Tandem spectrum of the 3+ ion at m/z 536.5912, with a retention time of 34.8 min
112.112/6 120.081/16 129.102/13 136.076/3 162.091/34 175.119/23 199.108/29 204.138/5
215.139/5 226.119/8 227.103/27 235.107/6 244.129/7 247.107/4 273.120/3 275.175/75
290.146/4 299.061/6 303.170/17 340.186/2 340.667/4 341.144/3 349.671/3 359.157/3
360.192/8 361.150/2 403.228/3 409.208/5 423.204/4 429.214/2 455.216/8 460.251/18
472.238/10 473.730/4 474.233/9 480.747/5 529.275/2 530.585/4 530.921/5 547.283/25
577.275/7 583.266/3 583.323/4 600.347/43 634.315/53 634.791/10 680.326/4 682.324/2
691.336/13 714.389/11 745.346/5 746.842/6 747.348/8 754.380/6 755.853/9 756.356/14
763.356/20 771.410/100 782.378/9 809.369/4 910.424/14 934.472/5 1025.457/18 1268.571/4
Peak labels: 175.12 = y1; 290.15 = y2; 403.23 = y3; 460.25 = y4; 547.28 = y5; 634.32 = y6; 763.36 = y7; 910.42 = y8; 1025.46 = y9; 577.28 = y10 2+; 1268.57 = y11; 634.79 = y11 2+; 691.34 = y12 2+; 755.85 = y13 2+; 227.10 = b2; 340.19 = b3; 455.22 = b4; 349.67 = b6 2+; 423.20 = b7 2+; 273.12 = y2-NH3; 529.28 = y5-H2O; 745.35 = y7-H2O; 682.32 = y12-H2O 2+; 746.84 = y13-H2O 2+; 747.35 = y13-NH3 2+; 680.33 = b6-H2O; 340.67 = b6-H2O 2+; 199.11 = a2; 530.59 = prec-H2O 3+; 530.92 = prec-NH3 3+; 244.13 = internal DK; 359.16 = internal DKD; 472.24 = internal IDKD; 120.08 = imm. F; 756.36 = y13 2+ isotope
Shortlist:
  PEIDKDFESSGLDR, 0.99
PTMs: none | Elemental formula: C68H106N18O27 | Monoisotopic mass: 1606.7475 Da | Matched intensity: 49% | Bonds covered: 13 of 13 | Protein: Tubulin-specific chaperone C (TBCC, Q15814) | Position in protein: 297-310 | Species: Homo sapiens | Observed mass: 1606.752 Da

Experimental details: The sample originates from Homo sapiens. Fragmented using HCD.